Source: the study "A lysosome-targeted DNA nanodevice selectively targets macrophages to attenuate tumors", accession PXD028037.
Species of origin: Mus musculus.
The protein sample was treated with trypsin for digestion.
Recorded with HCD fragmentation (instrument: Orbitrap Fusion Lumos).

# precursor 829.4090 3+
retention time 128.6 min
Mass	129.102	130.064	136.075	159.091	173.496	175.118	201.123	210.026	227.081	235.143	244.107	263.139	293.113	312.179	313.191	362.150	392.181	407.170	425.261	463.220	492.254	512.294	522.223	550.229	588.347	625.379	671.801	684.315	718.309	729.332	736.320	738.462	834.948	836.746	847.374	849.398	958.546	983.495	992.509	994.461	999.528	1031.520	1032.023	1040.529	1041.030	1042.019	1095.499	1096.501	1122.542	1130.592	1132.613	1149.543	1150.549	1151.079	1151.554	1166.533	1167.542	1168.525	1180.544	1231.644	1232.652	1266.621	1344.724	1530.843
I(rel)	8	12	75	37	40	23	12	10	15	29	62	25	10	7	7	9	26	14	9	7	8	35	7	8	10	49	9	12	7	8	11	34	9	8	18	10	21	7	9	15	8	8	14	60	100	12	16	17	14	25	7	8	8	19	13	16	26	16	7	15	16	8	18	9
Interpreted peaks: 175.12 (y1 +R); 312.18 (y2 +H); 425.26 (y3 +I); 512.29 (y4 +S); 625.38 (y5 +L); 313.19 (y5^2+); 738.46 (y6 +I); 958.55 (y8 +GY); 1130.59 (y10 +GD); 1231.64 (y11 +T); 1344.72 (y12 +L); 1530.84 (y14 +SV); 1040.53 (y19^2+); 244.11 (b2 +WG); 407.17 (b3 +Y); 983.50 (y18-NH3^2+); 1031.52 (y19-H2O^2+); 1032.02 (y19-NH3^2+); 201.12 (internal-LS); 550.23 (internal-PGEEH); 136.08 (Y immonium); 159.09 (W immonium); 1041.03 (y19^2+ 13C); 1232.65 (y11 13C)
Top hit: WGYPGEEHSVLTGDGYILSIHR (almost certain)
Mods: none
Matched intensity: 56%
Bond coverage: 13 of 21
Measured neutral mass: 2485.205 Da